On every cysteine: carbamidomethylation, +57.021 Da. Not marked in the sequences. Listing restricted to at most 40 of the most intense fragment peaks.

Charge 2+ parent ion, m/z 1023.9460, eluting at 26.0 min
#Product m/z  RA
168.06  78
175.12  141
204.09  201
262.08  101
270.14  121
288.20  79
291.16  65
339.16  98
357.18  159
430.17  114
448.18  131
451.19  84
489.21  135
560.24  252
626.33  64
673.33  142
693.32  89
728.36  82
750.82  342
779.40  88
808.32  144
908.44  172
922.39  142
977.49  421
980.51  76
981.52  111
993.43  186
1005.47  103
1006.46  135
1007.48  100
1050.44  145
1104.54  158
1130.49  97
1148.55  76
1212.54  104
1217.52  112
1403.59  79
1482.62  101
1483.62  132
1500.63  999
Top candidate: VSTCVPGESHANDLECSGK (99%)
Elemental formula: C81H131N25O33S2 | Mass error: -0.4 ppm | Matched intensity: 47% | Cleavages seen: 10 of 18 | Taxon: Homo sapiens | Measured neutral mass: 2045.877 Da | Residues whose order the peaks leave open: V1-C4, G7-E8, N12-D13, L14-E15, S17-K19
Marked peaks: TC internal 262.08, b3-H2O 270.14, y3 291.16, b4-H2O 430.17, b4 448.18, y4 451.19, y6 693.32, y14++ 750.82, y8 922.39, y9 993.43, y10 1130.49, y11 1217.52, y13 1403.59, y14-H2O 1482.62, y14-NH3 1483.62, y14 1500.63

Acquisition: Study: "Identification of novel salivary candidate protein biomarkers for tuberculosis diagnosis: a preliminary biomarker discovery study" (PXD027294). Sample organism: Homo sapiens. Recorded for this sample: material: saliva. Proteolysis was carried out with trypsin. Peptides were fragmented with HCD and the spectra were recorded on Q Exactive.